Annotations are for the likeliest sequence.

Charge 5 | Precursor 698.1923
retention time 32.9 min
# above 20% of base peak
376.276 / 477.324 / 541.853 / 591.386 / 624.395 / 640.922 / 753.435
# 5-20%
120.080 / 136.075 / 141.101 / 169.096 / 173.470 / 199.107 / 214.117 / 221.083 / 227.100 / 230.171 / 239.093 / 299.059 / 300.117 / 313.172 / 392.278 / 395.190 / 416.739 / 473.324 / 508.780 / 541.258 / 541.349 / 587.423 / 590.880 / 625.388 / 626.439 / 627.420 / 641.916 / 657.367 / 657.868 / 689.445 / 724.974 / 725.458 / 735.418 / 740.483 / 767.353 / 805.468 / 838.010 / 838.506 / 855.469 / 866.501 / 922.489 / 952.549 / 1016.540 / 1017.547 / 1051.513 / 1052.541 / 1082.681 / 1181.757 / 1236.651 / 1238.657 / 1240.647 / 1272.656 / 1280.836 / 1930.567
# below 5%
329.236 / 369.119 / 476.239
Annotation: imm(F) 120.080 | imm(Y) 136.075 | int PA-CO 141.101 | int PA 169.096 | int PE-CO 199.107 | int PE 227.100 | tag ion 230.171 | int PSD 300.117 | y1 376.276 | b3²⁺ 392.278 | int PAPE 395.190 | y2 477.324 | int PSDIQ 541.258 | b6²⁺ 541.853 | b1 587.423 | b7²⁺ 591.386 | y3 624.395 | b8²⁺ 640.922 | b9²⁺ 689.445 | b10²⁺ 724.974 | y4-H2O 735.418 | y4 753.435 | b12²⁺ 838.010 | b12²⁺ 13C 838.506 | b7 1181.757 | y8 1272.656 | b8 1280.836
Proposed peptide: [+229.1629]-K[+229.1629]PVALDVVPAPEPSDIQYENLEFTK[+229.1629] (prob. 0.99)
Molecular formula: C152[13C]12H259N32[15N]3O47
Calculated monoisotopic mass: 3485.9266 Da
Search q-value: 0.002
From protein: CSC1/OSCA1-like cytosolic domain-containing protein (CHLRE_12g533900v5, A0A2K3D4Z7)
Location: 371-395
Species: Chlamydomonas reinhardtii
Residues whose order the peaks leave open: P2-V3, A4-D6, P11-E12, P13-Q17, Y18-L21

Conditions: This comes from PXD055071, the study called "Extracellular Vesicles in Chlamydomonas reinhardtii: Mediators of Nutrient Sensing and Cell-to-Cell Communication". Organism of origin: Chlamydomonas reinhardtii. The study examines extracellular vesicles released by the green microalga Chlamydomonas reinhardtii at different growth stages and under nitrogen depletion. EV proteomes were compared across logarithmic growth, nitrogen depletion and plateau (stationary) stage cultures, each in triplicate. The protein sample was treated with trypsin for digestion. MS/MS on Orbitrap Fusion, fragmentation by HCD.